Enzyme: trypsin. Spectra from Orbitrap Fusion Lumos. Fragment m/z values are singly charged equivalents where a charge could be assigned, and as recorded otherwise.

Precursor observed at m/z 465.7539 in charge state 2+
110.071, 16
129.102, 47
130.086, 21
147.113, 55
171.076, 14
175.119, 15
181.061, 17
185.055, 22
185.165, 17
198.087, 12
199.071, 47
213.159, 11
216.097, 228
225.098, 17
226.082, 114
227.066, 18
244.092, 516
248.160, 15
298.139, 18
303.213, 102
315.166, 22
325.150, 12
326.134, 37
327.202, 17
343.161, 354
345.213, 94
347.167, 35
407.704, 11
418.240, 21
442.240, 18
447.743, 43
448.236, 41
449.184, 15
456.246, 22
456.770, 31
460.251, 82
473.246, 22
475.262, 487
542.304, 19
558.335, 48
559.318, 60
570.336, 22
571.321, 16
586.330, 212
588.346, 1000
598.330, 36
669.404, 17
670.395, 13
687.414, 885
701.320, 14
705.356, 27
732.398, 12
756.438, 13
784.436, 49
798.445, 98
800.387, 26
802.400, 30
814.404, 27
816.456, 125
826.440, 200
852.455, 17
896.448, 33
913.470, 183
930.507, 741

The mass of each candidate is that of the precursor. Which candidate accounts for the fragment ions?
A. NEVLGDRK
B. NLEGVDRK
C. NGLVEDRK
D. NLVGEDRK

Choice A, NEVLGDRK.

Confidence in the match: very high, 99%
Labelled peaks: 147.113 y(1) | 303.213 y(2) | 418.240 y(3) | 475.262 y(4) | 588.346 y(5) | 687.414 y(6) | 816.456 y(7) | 244.092 b(2) | 343.161 b(3) | 456.246 b(4) | 129.102 y(1)-H2O | 130.086 y(1)-NH3 | 570.336 y(5)-H2O | 571.321 y(5)-NH3 | 669.404 y(6)-H2O | 798.445 y(7)-H2O | 226.082 b(2)-H2O | 227.066 b(2)-NH3 | 325.150 b(3)-H2O | 326.134 b(3)-NH3 | 216.097 a(2) | 315.166 a(3) | 185.165 internal VL-CO | 213.159 internal VL | 442.240 internal LGDR